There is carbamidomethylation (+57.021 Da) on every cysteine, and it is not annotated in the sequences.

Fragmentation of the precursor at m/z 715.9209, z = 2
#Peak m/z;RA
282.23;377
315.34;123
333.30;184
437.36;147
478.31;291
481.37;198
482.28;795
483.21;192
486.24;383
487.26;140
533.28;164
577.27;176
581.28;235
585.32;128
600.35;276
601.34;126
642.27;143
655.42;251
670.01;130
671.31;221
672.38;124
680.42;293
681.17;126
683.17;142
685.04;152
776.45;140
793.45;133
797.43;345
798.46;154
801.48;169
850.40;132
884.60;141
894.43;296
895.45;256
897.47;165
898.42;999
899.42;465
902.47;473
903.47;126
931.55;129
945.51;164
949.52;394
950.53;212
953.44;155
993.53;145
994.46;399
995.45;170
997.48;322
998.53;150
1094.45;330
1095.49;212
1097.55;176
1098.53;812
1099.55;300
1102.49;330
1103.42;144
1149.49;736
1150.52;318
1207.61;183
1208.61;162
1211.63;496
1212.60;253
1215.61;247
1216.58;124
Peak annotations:
m/z 482.28: y4
m/z 581.28: y5
m/z 797.43: y7
m/z 898.42: y8
m/z 997.48: y9
m/z 1098.53: y10
m/z 1211.63: y11
m/z 333.30: b3
m/z 533.28: b5
m/z 850.40: b8
m/z 949.52: b9
m/z 931.55: b9-H2O
m/z 483.21: y4 M+1
m/z 798.46: y7 M+1
m/z 899.42: y8 M+1
m/z 950.53: b9 M+1
m/z 998.53: y9 M+1
m/z 1099.55: y10 M+1
m/z 1212.60: y11 M+1
Likeliest peptide: SK[+4.0251]ITVTSEVPFSK[+4.0251]
How sure: 99%
Could also be: none
Mods: a SILAC label on K2 and a SILAC label on K13 | Matched intensity: 41%

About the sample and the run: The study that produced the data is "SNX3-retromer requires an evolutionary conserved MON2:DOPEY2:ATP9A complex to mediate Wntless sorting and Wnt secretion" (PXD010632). This one is from Homo sapiens. Recorded for this sample: strain: RPE-1; material: cell lysate; extract: GFP nanotrap immunoprecipitation; silac channels: GFP (light), GFP-SNX3 (medium), GFP-SNX12 (heavy). Proteolytic enzyme: trypsin. Spectra were recorded on LTQ Orbitrap Velos using CID fragmentation. Fragment masses are of low resolution, good to about 0.5 m/z.